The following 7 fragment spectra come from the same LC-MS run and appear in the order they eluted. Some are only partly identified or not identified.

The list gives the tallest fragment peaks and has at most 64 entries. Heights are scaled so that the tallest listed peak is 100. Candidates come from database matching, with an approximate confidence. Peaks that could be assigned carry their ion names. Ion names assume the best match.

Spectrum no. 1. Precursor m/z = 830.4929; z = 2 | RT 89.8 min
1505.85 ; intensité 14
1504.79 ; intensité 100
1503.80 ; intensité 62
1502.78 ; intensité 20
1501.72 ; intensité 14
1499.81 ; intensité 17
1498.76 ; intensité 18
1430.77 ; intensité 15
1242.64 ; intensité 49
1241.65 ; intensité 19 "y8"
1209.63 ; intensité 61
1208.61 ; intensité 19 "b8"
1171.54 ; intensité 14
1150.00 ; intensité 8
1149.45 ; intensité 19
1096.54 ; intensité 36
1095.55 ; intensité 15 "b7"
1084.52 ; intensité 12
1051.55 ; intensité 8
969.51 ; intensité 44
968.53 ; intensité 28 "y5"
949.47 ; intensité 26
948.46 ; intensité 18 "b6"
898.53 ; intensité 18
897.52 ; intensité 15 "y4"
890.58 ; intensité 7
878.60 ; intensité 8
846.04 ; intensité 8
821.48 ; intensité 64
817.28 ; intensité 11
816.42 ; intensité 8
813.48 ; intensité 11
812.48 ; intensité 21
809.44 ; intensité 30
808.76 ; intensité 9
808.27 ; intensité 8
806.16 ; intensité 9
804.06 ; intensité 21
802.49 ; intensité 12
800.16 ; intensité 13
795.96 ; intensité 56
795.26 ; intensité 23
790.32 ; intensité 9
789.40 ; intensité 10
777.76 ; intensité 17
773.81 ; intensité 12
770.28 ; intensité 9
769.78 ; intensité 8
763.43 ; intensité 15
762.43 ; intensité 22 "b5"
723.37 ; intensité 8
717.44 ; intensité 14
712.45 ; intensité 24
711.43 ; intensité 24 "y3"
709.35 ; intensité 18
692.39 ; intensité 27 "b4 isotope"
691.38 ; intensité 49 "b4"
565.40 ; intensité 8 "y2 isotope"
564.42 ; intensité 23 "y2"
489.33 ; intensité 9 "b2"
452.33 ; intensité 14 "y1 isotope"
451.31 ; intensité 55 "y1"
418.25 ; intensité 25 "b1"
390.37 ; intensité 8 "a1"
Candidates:
  [TMTpro]-IASDAWFIK[TMTpro] via the M+1 peak (very high, 99%)
Formula: C67[13C]14H125N13[15N]4O19
Monoisotopic mass: 1657.9689 Da
Explained intensity: 27%
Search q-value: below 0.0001

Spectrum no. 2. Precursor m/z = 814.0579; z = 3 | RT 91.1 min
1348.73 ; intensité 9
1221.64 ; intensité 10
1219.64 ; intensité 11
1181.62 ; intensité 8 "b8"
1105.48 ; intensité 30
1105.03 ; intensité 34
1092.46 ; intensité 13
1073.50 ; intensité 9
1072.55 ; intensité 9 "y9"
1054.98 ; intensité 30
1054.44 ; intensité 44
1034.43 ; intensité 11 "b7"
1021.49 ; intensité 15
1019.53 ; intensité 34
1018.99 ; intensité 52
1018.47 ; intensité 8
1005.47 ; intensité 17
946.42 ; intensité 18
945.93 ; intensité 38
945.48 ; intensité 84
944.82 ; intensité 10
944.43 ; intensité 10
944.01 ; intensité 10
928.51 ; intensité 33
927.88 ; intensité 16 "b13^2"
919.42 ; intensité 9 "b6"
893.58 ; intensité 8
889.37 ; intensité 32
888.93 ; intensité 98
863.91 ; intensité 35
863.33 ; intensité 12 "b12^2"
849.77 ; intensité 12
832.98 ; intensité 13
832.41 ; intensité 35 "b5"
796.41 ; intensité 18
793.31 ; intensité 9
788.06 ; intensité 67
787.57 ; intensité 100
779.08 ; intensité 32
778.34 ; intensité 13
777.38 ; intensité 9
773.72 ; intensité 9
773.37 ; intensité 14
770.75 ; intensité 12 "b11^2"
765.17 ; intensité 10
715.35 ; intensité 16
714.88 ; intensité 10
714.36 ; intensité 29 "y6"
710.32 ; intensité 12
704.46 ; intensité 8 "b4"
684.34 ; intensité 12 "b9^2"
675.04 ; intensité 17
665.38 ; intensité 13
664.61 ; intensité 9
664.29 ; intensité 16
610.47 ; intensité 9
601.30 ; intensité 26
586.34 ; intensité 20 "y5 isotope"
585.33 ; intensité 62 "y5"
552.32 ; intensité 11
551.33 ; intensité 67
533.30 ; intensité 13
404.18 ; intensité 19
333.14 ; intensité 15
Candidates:
  [TMTpro]-DGQVQSDFWDGWEPAELR via the M+1 peak (high, 90%)
Formula: C103[13C]7H156N26[15N]2O35
Monoisotopic mass: 2438.1463 Da
Explained intensity: 16%
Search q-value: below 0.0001

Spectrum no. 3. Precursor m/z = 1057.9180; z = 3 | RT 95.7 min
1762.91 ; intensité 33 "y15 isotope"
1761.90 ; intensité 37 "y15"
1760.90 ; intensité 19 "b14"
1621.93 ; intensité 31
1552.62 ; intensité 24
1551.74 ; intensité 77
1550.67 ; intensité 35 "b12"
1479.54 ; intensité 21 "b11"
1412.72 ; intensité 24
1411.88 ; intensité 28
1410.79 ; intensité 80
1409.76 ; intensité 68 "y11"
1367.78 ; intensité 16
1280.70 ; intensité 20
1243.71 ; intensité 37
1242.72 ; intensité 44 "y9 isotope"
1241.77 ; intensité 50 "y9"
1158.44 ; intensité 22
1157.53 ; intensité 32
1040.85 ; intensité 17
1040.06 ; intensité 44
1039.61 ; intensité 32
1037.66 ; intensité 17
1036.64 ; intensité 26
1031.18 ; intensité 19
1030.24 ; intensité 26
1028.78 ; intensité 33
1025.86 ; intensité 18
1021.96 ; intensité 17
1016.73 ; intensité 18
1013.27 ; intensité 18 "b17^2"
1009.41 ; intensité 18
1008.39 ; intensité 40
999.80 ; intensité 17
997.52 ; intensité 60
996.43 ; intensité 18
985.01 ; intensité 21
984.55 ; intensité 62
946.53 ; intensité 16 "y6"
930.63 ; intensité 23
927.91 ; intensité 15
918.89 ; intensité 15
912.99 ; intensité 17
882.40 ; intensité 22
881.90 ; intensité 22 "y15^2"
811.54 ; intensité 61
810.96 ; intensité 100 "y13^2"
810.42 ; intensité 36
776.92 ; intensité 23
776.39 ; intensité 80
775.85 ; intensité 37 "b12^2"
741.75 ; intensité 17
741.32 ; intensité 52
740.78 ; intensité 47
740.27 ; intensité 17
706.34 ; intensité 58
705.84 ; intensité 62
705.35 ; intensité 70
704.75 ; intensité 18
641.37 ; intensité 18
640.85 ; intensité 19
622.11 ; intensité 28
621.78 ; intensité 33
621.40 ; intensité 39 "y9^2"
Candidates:
  [TMTpro]-TTGC[Carbamidomethyl]LDDLVEAAPIPAPPTGPLLDK[TMTpro] via the M+2 peak (high, 85%)
Formula: C129[13C]14H235N29[15N]4O44S
Monoisotopic mass: 3168.7237 Da
Explained intensity: 25%
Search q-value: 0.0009

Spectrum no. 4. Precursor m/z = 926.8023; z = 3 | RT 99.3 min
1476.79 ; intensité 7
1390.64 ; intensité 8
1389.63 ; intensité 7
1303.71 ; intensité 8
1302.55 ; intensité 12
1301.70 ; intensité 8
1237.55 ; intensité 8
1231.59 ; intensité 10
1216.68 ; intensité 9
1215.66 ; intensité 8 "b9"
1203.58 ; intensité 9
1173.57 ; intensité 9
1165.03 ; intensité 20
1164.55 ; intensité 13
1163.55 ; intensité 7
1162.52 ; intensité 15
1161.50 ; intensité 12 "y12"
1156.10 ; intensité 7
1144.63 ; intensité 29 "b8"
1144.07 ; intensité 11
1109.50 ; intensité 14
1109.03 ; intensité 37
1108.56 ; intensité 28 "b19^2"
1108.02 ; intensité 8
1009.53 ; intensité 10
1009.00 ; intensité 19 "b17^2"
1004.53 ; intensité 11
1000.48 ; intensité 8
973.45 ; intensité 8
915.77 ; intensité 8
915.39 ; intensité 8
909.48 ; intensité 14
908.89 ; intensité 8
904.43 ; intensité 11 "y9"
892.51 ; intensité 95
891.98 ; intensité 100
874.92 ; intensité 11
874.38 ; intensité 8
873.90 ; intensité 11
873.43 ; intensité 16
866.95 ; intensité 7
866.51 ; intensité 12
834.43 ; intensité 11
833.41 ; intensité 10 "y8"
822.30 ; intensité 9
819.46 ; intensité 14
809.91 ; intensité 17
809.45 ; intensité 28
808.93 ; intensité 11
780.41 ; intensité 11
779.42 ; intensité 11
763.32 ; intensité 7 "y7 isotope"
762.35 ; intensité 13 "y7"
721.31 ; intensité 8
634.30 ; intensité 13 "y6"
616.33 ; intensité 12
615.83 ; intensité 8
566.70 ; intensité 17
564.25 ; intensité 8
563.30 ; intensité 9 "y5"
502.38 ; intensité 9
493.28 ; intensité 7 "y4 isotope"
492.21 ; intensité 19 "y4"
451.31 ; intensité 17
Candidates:
  [TMTpro]-LGLGELEQAC[Carbamidomethyl]QLGAEAAQAAGEMR via the M+1 peak (moderate, 70%)
  [TMTpro]-LGLGELEQAC[Carbamidomethyl]Q[Deamidated]LGAEAAQAAGEMR (very low, 15%)
Deamidation and a 13C precursor both add about 1 Da.

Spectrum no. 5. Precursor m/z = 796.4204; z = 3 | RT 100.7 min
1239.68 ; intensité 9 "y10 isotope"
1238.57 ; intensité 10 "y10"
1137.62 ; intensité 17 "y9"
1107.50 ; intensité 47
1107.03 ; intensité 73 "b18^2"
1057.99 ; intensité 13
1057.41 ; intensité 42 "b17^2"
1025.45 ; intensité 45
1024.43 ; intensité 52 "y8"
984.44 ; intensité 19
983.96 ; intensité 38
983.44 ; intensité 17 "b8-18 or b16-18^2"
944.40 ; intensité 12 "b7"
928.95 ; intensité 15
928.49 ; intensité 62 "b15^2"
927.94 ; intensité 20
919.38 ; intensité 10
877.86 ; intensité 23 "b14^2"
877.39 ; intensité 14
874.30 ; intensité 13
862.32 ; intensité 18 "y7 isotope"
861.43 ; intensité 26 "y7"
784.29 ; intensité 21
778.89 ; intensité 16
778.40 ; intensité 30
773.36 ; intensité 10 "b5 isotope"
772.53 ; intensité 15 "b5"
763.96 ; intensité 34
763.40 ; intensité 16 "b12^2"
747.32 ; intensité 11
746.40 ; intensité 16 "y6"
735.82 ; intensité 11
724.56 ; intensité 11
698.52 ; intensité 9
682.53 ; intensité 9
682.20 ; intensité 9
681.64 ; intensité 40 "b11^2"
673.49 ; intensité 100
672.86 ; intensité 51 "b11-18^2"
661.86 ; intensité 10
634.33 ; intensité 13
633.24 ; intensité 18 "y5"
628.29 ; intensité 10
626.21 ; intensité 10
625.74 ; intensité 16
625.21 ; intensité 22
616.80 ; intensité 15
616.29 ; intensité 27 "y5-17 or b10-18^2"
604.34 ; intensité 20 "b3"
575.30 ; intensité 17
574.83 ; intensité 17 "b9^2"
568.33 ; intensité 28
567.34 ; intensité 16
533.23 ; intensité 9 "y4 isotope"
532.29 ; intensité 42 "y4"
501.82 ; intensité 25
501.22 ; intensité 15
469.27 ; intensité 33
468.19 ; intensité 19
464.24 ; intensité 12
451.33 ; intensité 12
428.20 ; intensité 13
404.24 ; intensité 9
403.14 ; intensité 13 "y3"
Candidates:
  [TMTpro]-LADPATAGFTLYDLTEEVR via the M+1 peak (high, 90%)
Formula: C101[13C]7H169N23[15N]2O35
Monoisotopic mass: 2385.2388 Da
Explained intensity: 45%
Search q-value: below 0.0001

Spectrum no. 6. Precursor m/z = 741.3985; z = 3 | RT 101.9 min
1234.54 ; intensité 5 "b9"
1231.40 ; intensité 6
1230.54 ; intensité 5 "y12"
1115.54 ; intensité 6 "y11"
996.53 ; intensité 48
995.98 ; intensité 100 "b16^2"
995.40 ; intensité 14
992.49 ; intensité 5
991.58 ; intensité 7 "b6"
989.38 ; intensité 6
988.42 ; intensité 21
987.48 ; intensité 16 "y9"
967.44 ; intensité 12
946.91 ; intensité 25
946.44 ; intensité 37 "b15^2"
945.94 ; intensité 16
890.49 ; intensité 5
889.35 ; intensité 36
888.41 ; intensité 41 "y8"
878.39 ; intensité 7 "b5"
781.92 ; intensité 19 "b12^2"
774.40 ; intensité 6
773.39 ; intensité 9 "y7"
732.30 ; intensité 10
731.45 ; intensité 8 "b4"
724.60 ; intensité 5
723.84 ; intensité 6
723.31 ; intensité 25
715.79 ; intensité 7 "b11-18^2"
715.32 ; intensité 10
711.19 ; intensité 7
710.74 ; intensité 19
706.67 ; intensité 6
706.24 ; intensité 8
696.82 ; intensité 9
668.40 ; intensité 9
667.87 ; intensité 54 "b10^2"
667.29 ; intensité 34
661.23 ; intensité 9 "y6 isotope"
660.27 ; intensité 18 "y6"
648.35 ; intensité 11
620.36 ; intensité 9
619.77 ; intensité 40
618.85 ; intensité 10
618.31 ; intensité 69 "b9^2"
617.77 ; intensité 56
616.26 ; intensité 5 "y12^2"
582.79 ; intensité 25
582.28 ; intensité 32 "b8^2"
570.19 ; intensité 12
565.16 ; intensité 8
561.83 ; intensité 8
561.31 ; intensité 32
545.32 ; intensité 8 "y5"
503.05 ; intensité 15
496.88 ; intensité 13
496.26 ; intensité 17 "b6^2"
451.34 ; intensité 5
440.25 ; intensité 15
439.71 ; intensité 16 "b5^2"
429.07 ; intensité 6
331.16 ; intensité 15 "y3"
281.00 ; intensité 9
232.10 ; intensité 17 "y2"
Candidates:
  [TMTpro]-AIQNFLDGAVDLDDVVGR via the M+1 peak (high, 90%)
Formula: C91[13C]7H158N24[15N]2O32
Monoisotopic mass: 2220.1711 Da
Explained intensity: 46%
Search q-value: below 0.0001

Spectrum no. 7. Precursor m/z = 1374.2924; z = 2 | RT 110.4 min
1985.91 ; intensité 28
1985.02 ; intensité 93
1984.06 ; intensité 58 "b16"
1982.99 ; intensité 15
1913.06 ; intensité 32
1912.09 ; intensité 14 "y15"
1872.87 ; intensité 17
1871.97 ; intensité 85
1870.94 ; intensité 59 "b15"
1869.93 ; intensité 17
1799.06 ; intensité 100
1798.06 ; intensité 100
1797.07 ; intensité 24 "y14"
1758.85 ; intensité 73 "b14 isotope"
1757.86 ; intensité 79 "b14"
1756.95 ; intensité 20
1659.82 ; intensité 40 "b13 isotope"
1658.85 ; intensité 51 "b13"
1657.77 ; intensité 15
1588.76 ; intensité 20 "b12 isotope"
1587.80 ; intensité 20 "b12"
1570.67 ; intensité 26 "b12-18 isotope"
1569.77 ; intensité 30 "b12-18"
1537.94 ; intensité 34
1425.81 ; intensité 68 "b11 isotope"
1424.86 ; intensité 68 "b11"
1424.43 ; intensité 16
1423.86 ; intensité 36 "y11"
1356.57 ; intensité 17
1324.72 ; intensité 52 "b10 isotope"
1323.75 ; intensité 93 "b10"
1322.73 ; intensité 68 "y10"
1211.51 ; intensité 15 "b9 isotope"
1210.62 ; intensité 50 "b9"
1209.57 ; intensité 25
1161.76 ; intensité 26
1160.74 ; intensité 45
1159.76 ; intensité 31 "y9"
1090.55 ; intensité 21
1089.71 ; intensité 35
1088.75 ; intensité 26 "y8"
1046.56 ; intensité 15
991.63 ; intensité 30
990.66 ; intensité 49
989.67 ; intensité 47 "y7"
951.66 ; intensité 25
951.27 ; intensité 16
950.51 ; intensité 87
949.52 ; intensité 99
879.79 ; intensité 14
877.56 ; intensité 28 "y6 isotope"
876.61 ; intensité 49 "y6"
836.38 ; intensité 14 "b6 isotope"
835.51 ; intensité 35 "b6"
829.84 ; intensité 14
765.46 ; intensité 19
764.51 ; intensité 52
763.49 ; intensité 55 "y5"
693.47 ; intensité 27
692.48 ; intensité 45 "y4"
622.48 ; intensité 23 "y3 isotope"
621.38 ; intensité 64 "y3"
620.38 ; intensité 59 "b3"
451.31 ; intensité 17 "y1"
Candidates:
  [TMTpro]-SIDSGAN[Deamidated]PYLTYAVLLAAGLK[TMTpro] via the M+1 peak (low, 60%)
  [TMTpro]-SIDSGANPYLTYAVLLAAGLK[TMTpro] via the M+2 peak (very low, 30%)
Deamidation and a 13C precursor both add about 1 Da.

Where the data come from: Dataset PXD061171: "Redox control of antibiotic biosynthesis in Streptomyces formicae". Sample source (organism): Streptomyces formicae. Sample conditions: material: whole-cell biomass; medium: SFM agar; time: 5 days growth. Digestion protease: trypsin. Recorded with CID fragmentation (instrument: Orbitrap Eclipse). MS2 resolution: low (0.5 m/z tolerance).